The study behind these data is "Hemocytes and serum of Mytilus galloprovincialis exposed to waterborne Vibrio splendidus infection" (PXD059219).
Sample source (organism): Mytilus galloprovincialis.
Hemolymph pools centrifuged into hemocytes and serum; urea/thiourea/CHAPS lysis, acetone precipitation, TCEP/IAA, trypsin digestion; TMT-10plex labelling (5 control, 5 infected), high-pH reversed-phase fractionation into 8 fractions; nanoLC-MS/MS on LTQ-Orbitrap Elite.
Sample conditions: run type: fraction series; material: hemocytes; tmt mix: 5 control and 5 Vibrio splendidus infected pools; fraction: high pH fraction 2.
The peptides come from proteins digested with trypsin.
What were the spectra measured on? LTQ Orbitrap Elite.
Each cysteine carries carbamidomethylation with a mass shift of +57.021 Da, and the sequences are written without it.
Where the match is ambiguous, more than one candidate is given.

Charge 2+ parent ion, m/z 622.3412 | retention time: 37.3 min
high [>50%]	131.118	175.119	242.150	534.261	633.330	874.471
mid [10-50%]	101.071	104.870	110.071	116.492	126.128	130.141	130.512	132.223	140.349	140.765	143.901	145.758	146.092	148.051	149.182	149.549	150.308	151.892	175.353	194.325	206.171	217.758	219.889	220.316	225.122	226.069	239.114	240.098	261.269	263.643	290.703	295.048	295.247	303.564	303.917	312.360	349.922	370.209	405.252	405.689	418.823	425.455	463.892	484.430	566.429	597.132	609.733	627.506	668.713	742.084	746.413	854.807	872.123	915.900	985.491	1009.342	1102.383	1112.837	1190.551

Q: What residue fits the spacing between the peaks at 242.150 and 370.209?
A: Delta = 128.059; match: glutamine (Q) (residue mass 128.059).

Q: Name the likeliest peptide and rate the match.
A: LQQQIVSNSAR 99%

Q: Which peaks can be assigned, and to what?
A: 101.07 = imm(Q); 175.12 = y1; 225.12 = b2-NH3; 242.15 = b2; 370.21 = b3; 534.26 = y5; 633.33 = y6; 746.41 = y7; 874.47 = y8

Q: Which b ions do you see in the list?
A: b2 and b3.

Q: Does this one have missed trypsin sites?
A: No missed sites.

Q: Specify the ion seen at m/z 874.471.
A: The peak at m/z 874.471 is the ion y8, which here means the last 8 residues (QIVSNSAR), charge 1+.

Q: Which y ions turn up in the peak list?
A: y1, y5, y6, y7 and y8.